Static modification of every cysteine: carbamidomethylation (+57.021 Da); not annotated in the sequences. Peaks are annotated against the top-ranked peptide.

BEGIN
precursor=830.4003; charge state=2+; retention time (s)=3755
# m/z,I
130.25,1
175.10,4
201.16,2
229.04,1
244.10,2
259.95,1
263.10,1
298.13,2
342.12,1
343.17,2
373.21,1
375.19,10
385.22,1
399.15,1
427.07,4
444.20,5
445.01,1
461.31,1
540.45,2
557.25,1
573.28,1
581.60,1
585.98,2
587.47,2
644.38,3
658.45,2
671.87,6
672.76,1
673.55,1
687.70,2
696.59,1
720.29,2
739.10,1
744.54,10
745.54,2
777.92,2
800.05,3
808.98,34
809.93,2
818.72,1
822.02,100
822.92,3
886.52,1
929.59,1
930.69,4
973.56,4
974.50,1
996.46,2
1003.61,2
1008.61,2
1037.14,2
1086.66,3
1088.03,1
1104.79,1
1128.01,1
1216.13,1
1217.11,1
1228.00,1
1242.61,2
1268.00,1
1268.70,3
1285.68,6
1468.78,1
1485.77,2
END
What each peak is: 175.10 [y1], 244.10 [b2], 375.19 [y3], 427.07 [b4-NH3], 444.20 [b4], 445.01 [b4 iso1], 644.38 [y12^2], 744.54 [y14^2], 973.56 [y9-NH3], 974.50 [y9-NH3 iso1], 1086.66 [y10-NH3], 1268.70 [b12-NH3], 1285.68 [b12]
Potential peptides:
- [+43.0058]-EAEAIISGAREDAER	85%
- anything else	15%
Modified residues: carbamylation on the N-terminus
Precursor mass error: +0.0 ppm
Bond coverage: 6 of 14
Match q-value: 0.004
Residues the ladder does not order: I5-D12, A13-E14

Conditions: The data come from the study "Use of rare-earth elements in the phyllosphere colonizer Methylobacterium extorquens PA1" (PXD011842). Organism(s): Methylorubrum extorquens PA1. Sample details: strain: PA1; material: bacterial cells. Protease for the digest: trypsin. The instrument in this experiment was Orbitrap Fusion; ions were fragmented by HCD. MS2 resolution: low (0.5 m/z tolerance).